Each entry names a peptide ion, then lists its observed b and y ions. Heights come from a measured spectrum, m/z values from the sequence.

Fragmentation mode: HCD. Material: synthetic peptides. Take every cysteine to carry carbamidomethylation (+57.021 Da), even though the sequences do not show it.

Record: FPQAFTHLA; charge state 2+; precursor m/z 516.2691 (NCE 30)
m/z 203.14 (I 110) [y2]
m/z 245.13 (I 110) [b2]
m/z 294.66 (I 30) [y5²⁺]
m/z 340.20 (I 90) [y3]
m/z 373.19 (I 40) [b3]
m/z 394.21 (I 30) [y7²⁺]
m/z 415.20 (I 260) [b7²⁺]
m/z 441.25 (I 70) [y4]
m/z 442.73 (I 999) [y8²⁺]
m/z 444.22 (I 50) [b4]
m/z 471.75 (I 50) [b8²⁺]
m/z 588.31 (I 80) [y5]
m/z 591.29 (I 20) [b5]
m/z 659.35 (I 200) [y6]
m/z 692.34 (I 30) [b6]
m/z 787.41 (I 160) [y7]
m/z 829.40 (I 110) [b7]
m/z 884.46 (I 60) [y8]

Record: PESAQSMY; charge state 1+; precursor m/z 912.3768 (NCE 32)
m/z 182.08 (I 150) [y1]
m/z 227.10 (I 819) [b2]
m/z 313.12 (I 100) [y2]
m/z 314.13 (I 999) [b3]
m/z 385.17 (I 529) [b4]
m/z 400.15 (I 130) [y3]
m/z 513.23 (I 539) [b5]
m/z 528.21 (I 50) [y4]
m/z 600.26 (I 400) [b6]
m/z 731.30 (I 120) [b7]

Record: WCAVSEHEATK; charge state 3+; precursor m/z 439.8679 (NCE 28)
m/z 147.11 (I 210) [y1]
m/z 248.16 (I 130) [y2]
m/z 293.15 (I 210) [y5²⁺]
m/z 319.20 (I 160) [y3]
m/z 347.12 (I 180) [b2]
m/z 357.67 (I 20) [y6²⁺]
m/z 401.19 (I 490) [y7²⁺]
m/z 418.15 (I 40) [b3]
m/z 448.24 (I 250) [y4]
m/z 450.72 (I 430) [y8²⁺]
m/z 486.24 (I 709) [y9²⁺]
m/z 500.20 (I 60) [b8²⁺]
m/z 535.72 (I 40) [b9²⁺]
m/z 566.26 (I 959) [y10²⁺]
m/z 585.30 (I 260) [y5]
m/z 714.34 (I 150) [y6]
m/z 801.37 (I 999) [y7]
m/z 900.44 (I 390) [y8]
m/z 971.48 (I 60) [y9]

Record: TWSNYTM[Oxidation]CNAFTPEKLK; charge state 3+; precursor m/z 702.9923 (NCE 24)
m/z 147.11 (I 20) [y1]
m/z 260.20 (I 20) [y2]
m/z 288.13 (I 310) [b2]
m/z 307.70 (I 20) [y5²⁺]
m/z 358.22 (I 20) [y6²⁺]
m/z 375.17 (I 20) [b3]
m/z 604.31 (I 20) [y10²⁺]
m/z 614.39 (I 100) [y5]
m/z 652.27 (I 20) [b5]
m/z 677.83 (I 30) [y11²⁺]
m/z 715.43 (I 70) [y6]
m/z 728.35 (I 110) [y12²⁺]
m/z 809.88 (I 70) [y13²⁺]
m/z 862.50 (I 70) [y7]
m/z 866.91 (I 120) [y14²⁺]
m/z 910.42 (I 999) [y15²⁺]
m/z 933.54 (I 20) [y8]
m/z 1003.46 (I 20) [y16²⁺]